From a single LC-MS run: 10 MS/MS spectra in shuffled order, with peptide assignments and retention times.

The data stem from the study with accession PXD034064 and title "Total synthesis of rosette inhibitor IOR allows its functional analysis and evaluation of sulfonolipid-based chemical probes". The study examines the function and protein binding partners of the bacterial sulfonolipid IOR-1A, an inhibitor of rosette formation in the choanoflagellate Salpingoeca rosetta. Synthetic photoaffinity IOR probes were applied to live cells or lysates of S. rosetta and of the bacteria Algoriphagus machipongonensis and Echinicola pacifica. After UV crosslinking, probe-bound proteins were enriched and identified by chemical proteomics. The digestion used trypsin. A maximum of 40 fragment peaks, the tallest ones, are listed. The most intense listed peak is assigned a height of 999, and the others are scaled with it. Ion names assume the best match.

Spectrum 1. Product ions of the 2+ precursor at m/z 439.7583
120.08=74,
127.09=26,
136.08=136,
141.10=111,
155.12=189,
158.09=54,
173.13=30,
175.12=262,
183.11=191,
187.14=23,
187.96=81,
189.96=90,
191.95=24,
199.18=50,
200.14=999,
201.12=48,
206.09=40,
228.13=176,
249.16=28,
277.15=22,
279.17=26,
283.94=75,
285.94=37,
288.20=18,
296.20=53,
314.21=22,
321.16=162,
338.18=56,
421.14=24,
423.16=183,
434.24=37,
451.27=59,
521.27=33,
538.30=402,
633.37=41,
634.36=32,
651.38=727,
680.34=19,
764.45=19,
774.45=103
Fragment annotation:
175.12,y1
338.18,y2
451.27,y3
538.30,y4
651.38,y5
228.13,b2
158.09,y1-17
321.16,y2-17
434.24,y3-17
521.27,y4-17
633.37,y5-18
200.14,a2
173.13,internal IS-28
183.11,internal IS-18
201.12,internal IS
249.16,internal LY-28
277.15,internal LY
296.20,internal IIS-18
314.21,internal IIS
136.08,immonium Y
Possible peptides:
1. NIISLYR	secure, 99%
Elution time: 54.0 minutes

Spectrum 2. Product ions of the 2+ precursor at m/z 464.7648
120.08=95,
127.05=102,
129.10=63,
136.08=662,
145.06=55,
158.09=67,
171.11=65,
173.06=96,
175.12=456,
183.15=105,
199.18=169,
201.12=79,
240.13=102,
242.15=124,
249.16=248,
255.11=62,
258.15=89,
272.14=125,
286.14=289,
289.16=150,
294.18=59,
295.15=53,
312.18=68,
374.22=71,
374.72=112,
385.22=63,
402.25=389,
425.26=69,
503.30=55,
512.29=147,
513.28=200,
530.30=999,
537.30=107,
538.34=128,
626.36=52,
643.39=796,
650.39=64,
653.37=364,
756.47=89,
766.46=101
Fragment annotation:
175.12,y1
289.16,y2
402.25,y3
530.30,y4
643.39,y5
756.47,y6
173.06,b2
286.14,b3
158.09,y1-17
272.14,y2-17
385.22,y3-17
512.29,y4-18
513.28,y4-17
626.36,y5-17
145.06,a2
258.15,a3
242.15,internal IQ
Possible peptides:
1. GDIIQLNR	secure, 99%
Elution time: 47.1 minutes

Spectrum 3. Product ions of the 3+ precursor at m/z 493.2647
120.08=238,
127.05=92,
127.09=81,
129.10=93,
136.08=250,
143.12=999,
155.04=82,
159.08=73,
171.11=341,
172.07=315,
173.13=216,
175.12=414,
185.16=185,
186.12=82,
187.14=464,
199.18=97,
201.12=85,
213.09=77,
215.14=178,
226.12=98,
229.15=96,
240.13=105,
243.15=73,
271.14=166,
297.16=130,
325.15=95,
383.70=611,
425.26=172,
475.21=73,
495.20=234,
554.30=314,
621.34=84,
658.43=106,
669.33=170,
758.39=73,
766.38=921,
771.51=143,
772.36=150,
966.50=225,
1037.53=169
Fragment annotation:
175.12,y1
425.26,y3
554.30,y4
669.33,y5
766.38,y6
383.70,y6^2
966.50,y8
1037.53,y9
171.11,b2
325.15,b4-17
143.12,a2
159.08,internal AS
172.07,internal GN
173.13,internal SL-28
201.12,internal SL
213.09,internal PD
271.14,internal GNV
Possible peptides:
1. GLGNVASLPDEHIR	secure, 99%
Elution time: 51.3 minutes

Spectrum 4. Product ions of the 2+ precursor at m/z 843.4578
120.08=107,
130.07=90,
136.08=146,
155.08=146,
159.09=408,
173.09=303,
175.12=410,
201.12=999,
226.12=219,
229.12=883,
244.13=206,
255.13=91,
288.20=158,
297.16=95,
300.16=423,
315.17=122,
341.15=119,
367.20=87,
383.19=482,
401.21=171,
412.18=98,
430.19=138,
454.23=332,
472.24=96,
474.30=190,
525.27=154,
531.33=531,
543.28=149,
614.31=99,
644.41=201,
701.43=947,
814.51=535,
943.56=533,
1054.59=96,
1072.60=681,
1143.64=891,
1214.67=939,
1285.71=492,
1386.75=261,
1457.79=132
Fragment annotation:
175.12,y1
288.20,y2
474.30,y4
531.33,y5
644.41,y6
701.43,y7
814.51,y8
943.56,y9
1072.60,y10
1143.64,y11
1214.67,y12
1285.71,y13
1386.75,y14
1457.79,y15
229.12,b2
300.16,b3
401.21,b4
472.24,b5
543.28,b6
614.31,b7
1054.59,y10-18
383.19,b4-18
454.23,b5-18
525.27,b6-18
201.12,a2
155.08,internal AT-18
173.09,internal AT
226.12,internal ATA-18
244.13,internal ATA
315.17,internal ATAA
Possible peptides:
1. DIATAAAEELGLGSVLR	secure, 99%
Elution time: 87.9 minutes

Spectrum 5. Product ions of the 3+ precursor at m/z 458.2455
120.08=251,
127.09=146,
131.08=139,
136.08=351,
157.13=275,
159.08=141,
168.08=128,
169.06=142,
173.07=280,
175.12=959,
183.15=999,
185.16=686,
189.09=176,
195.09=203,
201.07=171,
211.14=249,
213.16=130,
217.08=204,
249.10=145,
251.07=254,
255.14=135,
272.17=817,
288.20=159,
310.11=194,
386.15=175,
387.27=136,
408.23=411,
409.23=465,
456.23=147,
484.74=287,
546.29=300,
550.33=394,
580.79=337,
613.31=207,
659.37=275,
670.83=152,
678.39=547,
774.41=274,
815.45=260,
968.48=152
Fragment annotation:
175.12,y1
288.20,y2
387.27,y3
550.33,y4
678.39,y5
815.45,y6
408.23,y6^2
580.79,y9^2
213.16,b2
185.16,a2
136.08,immonium Y
Possible peptides:
1. VLSEEHQYVLR	secure, 99%
Elution time: 39.0 minutes

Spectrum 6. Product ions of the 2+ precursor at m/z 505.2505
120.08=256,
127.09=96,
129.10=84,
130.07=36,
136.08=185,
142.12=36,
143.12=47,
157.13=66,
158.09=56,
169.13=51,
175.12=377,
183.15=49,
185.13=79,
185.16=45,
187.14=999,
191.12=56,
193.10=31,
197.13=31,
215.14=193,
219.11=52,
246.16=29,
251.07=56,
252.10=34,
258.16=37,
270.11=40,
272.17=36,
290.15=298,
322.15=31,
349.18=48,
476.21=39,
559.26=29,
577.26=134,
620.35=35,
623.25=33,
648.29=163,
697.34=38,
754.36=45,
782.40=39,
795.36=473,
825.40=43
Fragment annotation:
175.12,y1
290.15,y2
476.21,y4
577.26,y5
648.29,y6
795.36,y7
215.14,b2
158.09,y1-17
197.13,b2-18
187.14,a2
191.12,internal FA-28
219.11,internal FA
120.08,immonium F
Possible peptides:
1. TIFATADDR	secure, 99%
Elution time: 40.2 minutes

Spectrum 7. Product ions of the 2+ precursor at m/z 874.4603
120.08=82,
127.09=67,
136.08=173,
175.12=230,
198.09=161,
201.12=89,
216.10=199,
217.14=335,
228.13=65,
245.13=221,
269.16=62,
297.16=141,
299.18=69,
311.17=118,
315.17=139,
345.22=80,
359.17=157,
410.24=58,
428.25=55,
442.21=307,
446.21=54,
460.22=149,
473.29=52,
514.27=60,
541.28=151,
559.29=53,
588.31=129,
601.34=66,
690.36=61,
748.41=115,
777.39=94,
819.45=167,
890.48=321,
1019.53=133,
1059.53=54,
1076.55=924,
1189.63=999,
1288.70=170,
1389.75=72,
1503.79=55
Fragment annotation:
175.12,y1
345.22,y3
473.29,y4
601.34,y5
748.41,y6
819.45,y7
890.48,y8
1019.53,y9
1076.55,y10
1189.63,y11
1288.70,y12
1389.75,y13
1503.79,y14
245.13,b2
359.17,b3
460.22,b4
559.29,b5
1059.53,y10-17
442.21,b4-18
541.28,b5-18
217.14,a2
198.09,internal NT-18
201.12,internal TV
216.10,internal NT
228.13,internal LN
297.16,internal NTV-18
315.17,internal NTV
428.25,internal LNTV
120.08,immonium F
Possible peptides:
1. MLNTVIGEAAFQQGLR	secure, 99%
Elution time: 71.4 minutes

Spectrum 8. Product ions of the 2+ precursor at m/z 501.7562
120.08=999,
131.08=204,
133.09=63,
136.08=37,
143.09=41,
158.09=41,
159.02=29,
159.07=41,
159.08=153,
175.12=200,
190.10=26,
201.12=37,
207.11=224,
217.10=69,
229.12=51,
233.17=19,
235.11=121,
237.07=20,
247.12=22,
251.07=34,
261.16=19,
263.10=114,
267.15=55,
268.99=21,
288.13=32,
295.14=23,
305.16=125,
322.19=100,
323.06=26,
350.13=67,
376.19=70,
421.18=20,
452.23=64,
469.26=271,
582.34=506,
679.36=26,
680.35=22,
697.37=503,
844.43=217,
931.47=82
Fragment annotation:
175.12,y1
322.19,y2
469.26,y3
582.34,y4
697.37,y5
844.43,y6
931.47,y7
159.08,b2
421.18,b4
158.09,y1-17
305.16,y2-17
452.23,y3-17
679.36,y5-18
288.13,b3-18
131.08,a2
201.12,internal DL-28
207.11,internal SF-28
217.10,internal SF-18
229.12,internal DL
233.17,internal LF-28
235.11,internal SF
261.16,internal LF
263.10,internal FD
267.15,internal FF-28
295.14,internal FF
350.13,internal SFD
376.19,internal FDL
120.08,immonium F
Possible peptides:
1. ASFDLFFR	secure, 99%
Elution time: 76.4 minutes

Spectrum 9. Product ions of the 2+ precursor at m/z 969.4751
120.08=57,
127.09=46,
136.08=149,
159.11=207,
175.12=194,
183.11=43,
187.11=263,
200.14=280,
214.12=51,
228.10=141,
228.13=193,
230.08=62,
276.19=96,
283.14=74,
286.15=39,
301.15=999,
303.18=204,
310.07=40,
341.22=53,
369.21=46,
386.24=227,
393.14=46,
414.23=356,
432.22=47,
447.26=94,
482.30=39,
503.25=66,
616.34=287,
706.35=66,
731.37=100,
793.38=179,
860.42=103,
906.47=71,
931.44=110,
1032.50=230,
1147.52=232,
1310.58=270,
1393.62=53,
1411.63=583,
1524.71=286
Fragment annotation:
175.12,y1
303.18,y2
432.22,y3
503.25,y4
616.34,y5
731.37,y6
860.42,y7
931.44,y8
1032.50,y9
1147.52,y10
1310.58,y11
1411.63,y12
1524.71,y13
187.11,b2
301.15,b3
414.23,b4
286.15,y2-17
1393.62,y12-18
283.14,b3-18
159.11,a2
386.24,a4
200.14,internal NI-28
214.12,internal VN
228.13,internal NI
341.22,internal NII
136.08,immonium Y
Possible peptides:
1. SVNIITYDTAEDLAEQR	secure, 99%
Elution time: 67.5 minutes

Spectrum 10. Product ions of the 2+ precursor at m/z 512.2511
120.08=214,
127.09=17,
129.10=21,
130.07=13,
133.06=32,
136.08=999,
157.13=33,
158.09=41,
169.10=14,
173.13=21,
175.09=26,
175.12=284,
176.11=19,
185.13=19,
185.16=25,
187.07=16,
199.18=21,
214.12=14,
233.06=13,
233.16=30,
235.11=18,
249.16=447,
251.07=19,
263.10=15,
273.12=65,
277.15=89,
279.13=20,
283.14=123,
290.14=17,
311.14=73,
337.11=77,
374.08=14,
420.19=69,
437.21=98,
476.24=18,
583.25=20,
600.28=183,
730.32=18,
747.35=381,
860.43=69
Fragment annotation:
175.12,y1
290.14,y2
437.21,y3
600.28,y4
747.35,y5
860.43,y6
277.15,b2
158.09,y1-17
273.12,y2-17
420.19,y3-17
583.25,y4-17
730.32,y5-17
249.16,a2
235.11,internal FD-28
263.10,internal FD
283.14,internal FY-28
311.14,internal FY
120.08,immonium F
136.08,immonium Y
Possible peptides:
1. YLFYFDR	secure, 99%
Elution time: 68.9 minutes